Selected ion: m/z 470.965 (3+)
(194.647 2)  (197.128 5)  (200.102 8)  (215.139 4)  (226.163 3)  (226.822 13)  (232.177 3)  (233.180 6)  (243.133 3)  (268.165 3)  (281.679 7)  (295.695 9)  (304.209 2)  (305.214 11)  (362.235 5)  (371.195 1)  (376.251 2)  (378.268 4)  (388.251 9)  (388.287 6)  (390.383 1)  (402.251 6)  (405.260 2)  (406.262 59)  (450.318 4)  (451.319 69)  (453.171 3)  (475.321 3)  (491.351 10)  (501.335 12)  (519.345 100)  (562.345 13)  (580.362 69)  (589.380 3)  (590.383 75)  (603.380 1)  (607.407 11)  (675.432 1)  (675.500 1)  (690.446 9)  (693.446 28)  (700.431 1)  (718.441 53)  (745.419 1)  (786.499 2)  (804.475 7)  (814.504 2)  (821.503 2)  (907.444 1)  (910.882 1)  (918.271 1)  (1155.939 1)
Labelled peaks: 451.319 y1; 226.163 y1 2+; 580.362 y2; 693.446 y3; 821.503 y4; 406.262 b1; 519.345 b2; 590.383 b3; 718.441 b4; 562.345 y2-H2O; 281.679 y2-H2O 2+; 675.432 y3-H2O; 804.475 y4-NH3; 402.251 y4-H2O 2+; 501.335 b2-H2O; 700.431 b4-H2O; 814.504 b5-NH3; 378.268 a1; 491.351 a2; 690.446 a4; 200.102 internal AQ; 215.139 internal LE-CO; 243.133 internal LE; 371.195 internal QLE; 305.214 cleaved tag
Hits: {"(tmtpro)-TIAQLEK(tmtpro)": 0.99}
Mods: a TMTpro tag on the N-terminus and a TMTpro tag on K7
Formula: C51[13C]14H113N11[15N]4O18
Calculated mass: 1409.8739 Da
Matched intensity: 84%
Cleavages seen: 6 of 6

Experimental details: Digestion enzyme: trypsin. Source instrument: Orbitrap Fusion Lumos.